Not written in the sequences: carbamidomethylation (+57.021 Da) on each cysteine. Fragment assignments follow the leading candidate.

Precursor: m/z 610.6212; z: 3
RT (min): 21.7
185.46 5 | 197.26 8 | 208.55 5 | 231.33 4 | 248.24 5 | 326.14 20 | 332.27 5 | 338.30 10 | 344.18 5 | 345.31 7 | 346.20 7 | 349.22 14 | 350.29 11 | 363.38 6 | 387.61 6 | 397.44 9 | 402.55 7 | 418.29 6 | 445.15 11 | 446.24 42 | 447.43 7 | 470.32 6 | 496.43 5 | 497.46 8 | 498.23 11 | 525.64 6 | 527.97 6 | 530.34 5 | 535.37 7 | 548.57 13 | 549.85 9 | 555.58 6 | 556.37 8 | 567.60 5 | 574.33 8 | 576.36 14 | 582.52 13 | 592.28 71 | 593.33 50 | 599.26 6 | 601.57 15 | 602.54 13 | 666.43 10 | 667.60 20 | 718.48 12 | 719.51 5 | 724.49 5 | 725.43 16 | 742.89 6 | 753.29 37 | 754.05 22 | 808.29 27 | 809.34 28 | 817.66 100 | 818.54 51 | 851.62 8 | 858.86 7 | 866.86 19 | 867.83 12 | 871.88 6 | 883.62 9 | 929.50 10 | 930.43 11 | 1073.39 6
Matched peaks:
ion	m/z
b2	197.26
b3	326.14
y13^3+	445.15
b5	498.23
y8	718.48
y8 isotope	719.51
y14^2+	724.49
b14^2+	742.89
y15^2+	753.29
y16^2+	817.66
y17^2+	866.86
y10	929.50
Suggested sequence: PVEGDDCKPNPAFGGAAK
Probability correct: 99%
Also possible: none close
Elemental formula: C78H120N22O27S; Monoisotopic mass: 1828.8414 Da; Intensity explained: 27%; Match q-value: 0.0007; Precursor neutral mass: 1828.842 Da; Peptide ends: one end was not made by the enzyme

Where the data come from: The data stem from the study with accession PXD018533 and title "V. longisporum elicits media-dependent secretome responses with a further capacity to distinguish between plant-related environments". The sample derives from Verticillium longisporum. Experimental condition: strain: Vl43; material: culture supernatant (exoproteome); medium: simulated xylem medium; time: 4 days in test medium after 4 days pre-culture. The proteins were cleaved with trypsin. The peptide ions were fragmented by CID; the mass spectrometer was LTQ Orbitrap Velos. Fragment masses are of low resolution, good to about 0.5 m/z.